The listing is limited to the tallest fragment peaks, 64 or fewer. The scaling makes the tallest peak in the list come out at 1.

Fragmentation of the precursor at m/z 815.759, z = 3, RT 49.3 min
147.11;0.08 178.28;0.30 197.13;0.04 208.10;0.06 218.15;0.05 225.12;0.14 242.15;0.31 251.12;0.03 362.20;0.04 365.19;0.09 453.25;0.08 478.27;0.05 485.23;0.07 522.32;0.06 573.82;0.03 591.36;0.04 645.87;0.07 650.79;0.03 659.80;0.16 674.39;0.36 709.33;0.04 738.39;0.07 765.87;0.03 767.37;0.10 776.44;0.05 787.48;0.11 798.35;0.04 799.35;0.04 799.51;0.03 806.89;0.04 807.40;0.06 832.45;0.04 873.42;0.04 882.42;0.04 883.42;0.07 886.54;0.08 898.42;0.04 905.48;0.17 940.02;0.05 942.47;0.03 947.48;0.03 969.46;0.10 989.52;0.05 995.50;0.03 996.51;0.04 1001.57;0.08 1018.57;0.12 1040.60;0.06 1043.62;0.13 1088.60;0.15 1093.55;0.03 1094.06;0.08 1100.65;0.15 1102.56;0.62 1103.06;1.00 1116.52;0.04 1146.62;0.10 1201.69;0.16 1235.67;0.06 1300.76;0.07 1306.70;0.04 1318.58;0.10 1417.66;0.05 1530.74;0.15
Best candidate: LQPENRQIC[Carbamidomethyl]AFSDVLPVLSMK (99%)
Modifications: carbamidomethylation on C9
Bonds covered: 13 of 20
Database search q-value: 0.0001
From protein: Protein AAR2 homolog (AAR2, Q9Y312)
Protein positions: 148-168
Organism: Homo sapiens
Order not shown by the fragments: L1-Q2, P3-E4, N5-R6, Q7-C9, P16-V17, S19-M20
Labelled peaks: 1103.06 y19^2 13C, 1102.56 y19^2, 674.39 y6, 242.15 b2, 1088.60 y10, 225.12 b2-NH3, 787.48 y7, 365.19 y3, 1001.57 y9, 147.11 y1, 1094.06 y19-NH3^2, 886.54 y8, 738.39 b6, 1235.67 y11, 478.27 y4, 989.52 y17^2, 1306.70 y12, 1093.55 y19-H2O^2
Probably mixed in: AIVHAVGQELQVTGPFNLQLIAK (3+), giving 218.15 y2, 591.36 b6, 776.44 b8, 799.51 y7, 905.48 b9, 1018.57 b10, 1043.62 y9, 1100.65 y10, 1146.62 b11, 1201.69 y11, 1300.76 y12

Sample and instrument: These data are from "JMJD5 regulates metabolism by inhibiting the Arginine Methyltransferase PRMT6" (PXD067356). Species in the dataset: Homo sapiens and Mus musculus. Recorded for this sample: genotype: JMJD5 wild type. Enzymatic digestion was performed using trypsin. Peptides were fragmented with HCD and the spectra were recorded on Orbitrap Fusion Lumos.